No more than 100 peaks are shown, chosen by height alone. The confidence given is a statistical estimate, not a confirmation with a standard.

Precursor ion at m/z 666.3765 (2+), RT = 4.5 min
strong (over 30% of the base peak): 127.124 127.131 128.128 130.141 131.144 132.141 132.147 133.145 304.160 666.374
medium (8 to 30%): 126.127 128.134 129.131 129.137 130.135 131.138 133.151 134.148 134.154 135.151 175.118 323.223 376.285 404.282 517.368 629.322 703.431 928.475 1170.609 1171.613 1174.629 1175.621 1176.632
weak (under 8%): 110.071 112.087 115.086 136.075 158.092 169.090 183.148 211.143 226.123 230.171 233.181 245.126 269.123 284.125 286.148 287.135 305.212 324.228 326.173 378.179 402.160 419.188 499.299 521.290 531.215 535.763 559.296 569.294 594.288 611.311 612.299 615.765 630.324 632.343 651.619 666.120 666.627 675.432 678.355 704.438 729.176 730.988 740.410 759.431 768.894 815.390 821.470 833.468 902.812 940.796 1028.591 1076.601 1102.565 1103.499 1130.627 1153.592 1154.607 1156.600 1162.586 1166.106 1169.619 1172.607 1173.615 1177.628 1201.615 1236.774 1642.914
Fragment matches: 175.118 [y1 +R]; 304.160 [y2 +E]; 419.188 [y3 +D]; 629.322 [y5 +PI]; 815.390 [y7 +GE]; 928.475 [y8 +I]; 404.282 [b1 +[TMTpro]-V]; 517.368 [b2 +I]; 703.431 [b4 +GE]; 1028.591 [b7 +PID]; 158.092 [y1-NH3]; 286.148 [y2-H2O]; 287.135 [y2-NH3]; 402.160 [y3-NH3]; 611.311 [y5-H2O]; 612.299 [y5-NH3]; 376.285 [a1]; 675.432 [a4]; 666.374 [precursor 2+]; 183.148 [internal PI-CO]; 211.143 [internal PI]; 284.125 [internal GEP]; 112.087 [R-NH3 immonium]; 305.212 [intact tag]; 126.127 [reporter ion]; 127.124 [reporter ion]; 127.131 [reporter ion]; 128.128 [reporter ion]; 128.134 [reporter ion]; 129.131 [reporter ion]; 129.137 [reporter ion]; 130.135 [reporter ion]; 130.141 [reporter ion]; 131.138 [reporter ion]; 131.144 [reporter ion]; 132.141 [reporter ion]; 132.147 [reporter ion]; 133.145 [reporter ion]; 133.151 [reporter ion]; 134.148 [reporter ion]; 134.154 [reporter ion]; 135.151 [reporter ion]; 630.324 [y5 isotope]; 704.438 [b4 isotope]
Call: [TMTpro]-VIGEPIDER, near certain
Mods: a TMTpro tag on the N-terminus
Chemical formula: C52[13C]7H99N13[15N]2O19
Theoretical neutral mass: 1330.7417 Da
Mass error: -2.5 ppm
Bonds covered: 6 of 8
Organism: Homo sapiens

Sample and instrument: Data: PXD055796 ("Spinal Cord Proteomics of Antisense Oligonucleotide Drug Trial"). The sample was sourced from Homo sapiens. Protease used: trypsin. Acquired on Orbitrap Astral with HCD.